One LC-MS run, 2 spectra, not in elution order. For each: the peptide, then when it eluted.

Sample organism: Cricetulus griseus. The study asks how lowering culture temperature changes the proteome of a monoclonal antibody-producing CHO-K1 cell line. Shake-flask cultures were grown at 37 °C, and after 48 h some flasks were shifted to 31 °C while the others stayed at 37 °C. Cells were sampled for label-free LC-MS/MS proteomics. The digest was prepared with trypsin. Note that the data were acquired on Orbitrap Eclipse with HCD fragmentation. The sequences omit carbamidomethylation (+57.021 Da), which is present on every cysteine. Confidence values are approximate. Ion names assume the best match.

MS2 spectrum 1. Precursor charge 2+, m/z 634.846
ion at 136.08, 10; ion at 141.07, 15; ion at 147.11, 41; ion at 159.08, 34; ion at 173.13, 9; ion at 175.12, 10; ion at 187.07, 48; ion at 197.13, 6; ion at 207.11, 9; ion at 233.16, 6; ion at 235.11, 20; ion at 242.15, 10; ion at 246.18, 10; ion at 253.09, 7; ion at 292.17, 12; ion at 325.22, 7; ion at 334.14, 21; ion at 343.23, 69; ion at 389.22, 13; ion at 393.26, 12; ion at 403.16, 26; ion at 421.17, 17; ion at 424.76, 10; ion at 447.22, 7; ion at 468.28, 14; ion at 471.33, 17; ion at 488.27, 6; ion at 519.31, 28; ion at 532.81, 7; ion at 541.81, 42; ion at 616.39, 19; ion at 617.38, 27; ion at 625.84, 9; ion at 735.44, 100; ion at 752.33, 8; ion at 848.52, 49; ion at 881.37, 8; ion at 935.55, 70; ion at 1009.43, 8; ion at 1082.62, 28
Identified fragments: 147.11 = y1 +K, 246.18 = y2 +V, 343.23 = y3 +P, 471.33 = y4 +K, 735.44 = y6 +TY, 848.52 = y7 +I, 424.76 = y7++, 935.55 = y8 +S, 468.28 = y8++, 1082.62 = y9 +F, 541.81 = y9++, 187.07 = b2 +GE, 334.14 = b3 +F, 421.17 = b4 +S, 325.22 = y3-H2O, 532.81 = y9-H2O++, 403.16 = b4-H2O, 159.08 = a2, 625.84 = p-H2O++, 197.13 = int(PV), 207.11 = int(FS-CO), 235.11 = int(FS), 292.17 = int(YK), 389.22 = int(YKP), 136.08 = Y immonium
Top hit: GEFSITYKPVK
Confidence: 99%
Recorded at 56.4 min

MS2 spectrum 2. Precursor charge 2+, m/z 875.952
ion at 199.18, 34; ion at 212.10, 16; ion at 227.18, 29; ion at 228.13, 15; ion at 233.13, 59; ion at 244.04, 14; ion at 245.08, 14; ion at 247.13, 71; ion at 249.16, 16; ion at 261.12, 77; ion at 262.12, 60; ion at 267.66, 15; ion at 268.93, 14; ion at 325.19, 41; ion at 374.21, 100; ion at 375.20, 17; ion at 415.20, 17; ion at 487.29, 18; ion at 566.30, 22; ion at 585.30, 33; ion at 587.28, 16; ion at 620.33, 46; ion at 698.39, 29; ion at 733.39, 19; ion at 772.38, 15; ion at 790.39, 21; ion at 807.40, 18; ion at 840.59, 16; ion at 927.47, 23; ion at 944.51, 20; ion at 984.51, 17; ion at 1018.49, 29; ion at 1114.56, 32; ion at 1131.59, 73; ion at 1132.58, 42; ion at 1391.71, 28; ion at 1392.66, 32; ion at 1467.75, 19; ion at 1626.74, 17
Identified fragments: 247.13 = y2 +LD, 620.33 = y5 +PYL, 944.51 = y8 +PNL, 262.12 = b2 +FN, 375.20 = b3 +L, 807.40 = b7, 1018.49 = b9 +PN, 1131.59 = b10 +L, 1391.71 = b12 +PY, 415.20 = b4-NH3, 790.39 = b7-NH3, 1114.56 = b10-NH3, 325.19 = int(PNL), 374.21 = int(LPY), 487.29 = int(LPYL), 585.30 = int(PNLPY), 698.39 = int(PNLPYL)
Top hit: FNLGLDFPNLPYLLD
Confidence: 99%
Recorded at 145.8 min